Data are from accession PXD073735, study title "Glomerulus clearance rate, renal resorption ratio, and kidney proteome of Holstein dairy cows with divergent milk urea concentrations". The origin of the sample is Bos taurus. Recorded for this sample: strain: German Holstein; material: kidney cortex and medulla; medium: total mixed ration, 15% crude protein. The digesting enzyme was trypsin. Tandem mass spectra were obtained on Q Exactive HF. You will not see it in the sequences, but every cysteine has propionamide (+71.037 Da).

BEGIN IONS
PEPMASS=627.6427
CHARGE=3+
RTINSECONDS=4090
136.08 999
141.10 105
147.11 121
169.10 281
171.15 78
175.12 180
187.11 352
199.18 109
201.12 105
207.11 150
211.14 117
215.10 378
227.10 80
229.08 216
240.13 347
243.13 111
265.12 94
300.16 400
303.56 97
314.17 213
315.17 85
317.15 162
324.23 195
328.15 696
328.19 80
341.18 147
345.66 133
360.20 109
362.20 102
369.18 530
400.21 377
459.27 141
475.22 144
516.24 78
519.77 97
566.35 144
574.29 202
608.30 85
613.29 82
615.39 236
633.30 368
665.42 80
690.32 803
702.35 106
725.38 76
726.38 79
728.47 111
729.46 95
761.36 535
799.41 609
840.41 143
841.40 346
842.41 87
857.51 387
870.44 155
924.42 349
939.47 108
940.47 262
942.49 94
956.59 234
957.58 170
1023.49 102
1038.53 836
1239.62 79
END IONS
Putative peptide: [Acetyl]-ADVFPAAEPAAPQDVANR
Match confidence: 99%
Also possible: none
Molecular formula: C82H125N23O28
Calculated mass: 1879.9064 Da
Bonds covered: 11 of 17
Precursor neutral mass: 1879.906 Da
Order not fixed by the main ion series: A1-D2, P5-E8, P9-A10, A16-N17
Fragment assignments:
175.12  y1
229.08  b2
240.13  int(PAA)
300.16  a3
328.15  b3
360.20  y3
369.18  int(PAAE)
400.21  y7++
459.27  y4
475.22  b4
519.77  y10++
574.29  y5
702.35  y6
799.41  y7
870.44  y8
1038.53  y10
Another precursor seems to contribute: KYPLLLEVYAGPCSQK, charge 3, m/z 627.34; its peaks: y1 147.11, y3 362.20, b5 615.39, y5 633.30, y6 690.32, b6 728.47, y7 761.36, b7 857.51, y8 924.42, y9 1023.49